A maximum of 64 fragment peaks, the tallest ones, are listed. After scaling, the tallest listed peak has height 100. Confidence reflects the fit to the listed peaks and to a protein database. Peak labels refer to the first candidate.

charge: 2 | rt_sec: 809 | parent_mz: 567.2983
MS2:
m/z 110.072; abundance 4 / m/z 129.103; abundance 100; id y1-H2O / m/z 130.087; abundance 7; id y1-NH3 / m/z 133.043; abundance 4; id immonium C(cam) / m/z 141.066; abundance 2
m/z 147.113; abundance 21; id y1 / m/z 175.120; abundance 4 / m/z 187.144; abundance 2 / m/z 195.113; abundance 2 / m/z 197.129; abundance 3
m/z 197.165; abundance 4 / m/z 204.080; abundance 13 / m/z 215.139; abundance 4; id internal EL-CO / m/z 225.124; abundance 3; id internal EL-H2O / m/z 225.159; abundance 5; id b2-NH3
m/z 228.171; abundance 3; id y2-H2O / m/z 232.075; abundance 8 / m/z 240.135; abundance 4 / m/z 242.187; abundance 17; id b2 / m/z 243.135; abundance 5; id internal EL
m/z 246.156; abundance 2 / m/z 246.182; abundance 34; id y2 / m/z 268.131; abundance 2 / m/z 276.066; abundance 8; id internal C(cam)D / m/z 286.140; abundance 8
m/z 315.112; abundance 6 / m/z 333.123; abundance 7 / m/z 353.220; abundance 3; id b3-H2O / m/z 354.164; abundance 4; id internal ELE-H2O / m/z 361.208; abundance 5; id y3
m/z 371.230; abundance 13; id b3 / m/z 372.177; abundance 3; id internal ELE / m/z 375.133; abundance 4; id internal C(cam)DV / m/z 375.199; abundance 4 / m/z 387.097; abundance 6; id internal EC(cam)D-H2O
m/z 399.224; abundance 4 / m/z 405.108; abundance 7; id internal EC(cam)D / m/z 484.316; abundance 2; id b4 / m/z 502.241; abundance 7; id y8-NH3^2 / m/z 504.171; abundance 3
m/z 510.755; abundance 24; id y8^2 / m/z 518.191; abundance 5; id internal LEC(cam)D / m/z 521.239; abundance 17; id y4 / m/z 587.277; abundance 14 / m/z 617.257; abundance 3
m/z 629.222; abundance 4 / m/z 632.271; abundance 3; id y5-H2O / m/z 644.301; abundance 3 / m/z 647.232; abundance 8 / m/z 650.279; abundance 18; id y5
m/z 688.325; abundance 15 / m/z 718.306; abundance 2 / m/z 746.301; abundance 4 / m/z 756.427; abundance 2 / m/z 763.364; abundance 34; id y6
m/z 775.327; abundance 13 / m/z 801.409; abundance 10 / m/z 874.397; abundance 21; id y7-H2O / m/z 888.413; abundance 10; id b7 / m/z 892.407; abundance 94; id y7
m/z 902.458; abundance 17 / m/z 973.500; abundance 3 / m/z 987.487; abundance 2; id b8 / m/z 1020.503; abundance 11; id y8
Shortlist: {"LKELEC(cam)DVK": 0.99}
Modifications: carbamidomethylation on C6 | Formula: C48H84N12O17S | Theoretical neutral mass: 1132.5798 Da | Precursor error: +2.0 ppm | Matched intensity: 73% | Backbone bonds with an ion: 8 of 8 | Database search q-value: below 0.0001 | Protein match: Arginase-1 (ARG1, Q2KJ64) | Location: 40-48 | Residues the ladder does not order: none
Probable second peptide in the scan: C(cam)ATITPDEAR (2+), giving 175.120 (y1), 232.075 (b2), 246.156 (y2), 333.123 (b3), 375.199 (y3), 587.277 (y5), 688.325 (y6), 801.409 (y7), 902.458 (y8), 973.500 (y9)

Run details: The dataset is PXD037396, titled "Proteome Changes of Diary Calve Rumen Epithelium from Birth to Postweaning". This one is from Bos taurus. The study follows how the rumen epithelium of dairy calves changes in protein make-up from birth to after weaning. Male Holstein calves were sampled at day 0, 30, 60 and 90 of age, five per age. Their rumen epithelium was profiled by label-free shotgun proteomics. Proteins were proteolysed with trypsin. Fragmentation was carried out by HCD, with Q Exactive HF as the instrument.